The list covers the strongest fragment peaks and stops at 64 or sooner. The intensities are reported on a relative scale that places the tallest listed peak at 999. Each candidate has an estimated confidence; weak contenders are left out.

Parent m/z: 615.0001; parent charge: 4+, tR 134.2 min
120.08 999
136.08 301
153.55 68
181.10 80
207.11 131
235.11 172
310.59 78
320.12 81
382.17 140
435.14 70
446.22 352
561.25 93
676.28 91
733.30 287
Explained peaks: 446.22 y4, 561.25 y5, 676.28 y6, 733.30 y7, 235.11 b2, 382.17 b3, 207.11 a2, 320.12 internal FDG, 120.08 imm F, 136.08 imm Y
Putative peptide: AYFAGGDAGDAFDGFDFGDDPSDK
Probability correct: 90%
Calculated monoisotopic mass: 2455.9717 Da
Cleavages seen: 6 of 23
Species: Homo sapiens

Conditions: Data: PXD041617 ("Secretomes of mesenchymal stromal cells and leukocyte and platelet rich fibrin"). Species: Homo sapiens. Experimental condition: material: L-PRF conditioned medium; extract: conditioned medium, 3 kDa ultrafiltration. Proteins were cut into peptides with trypsin. The spectra come from LTQ Orbitrap Elite, and fragmentation was by HCD.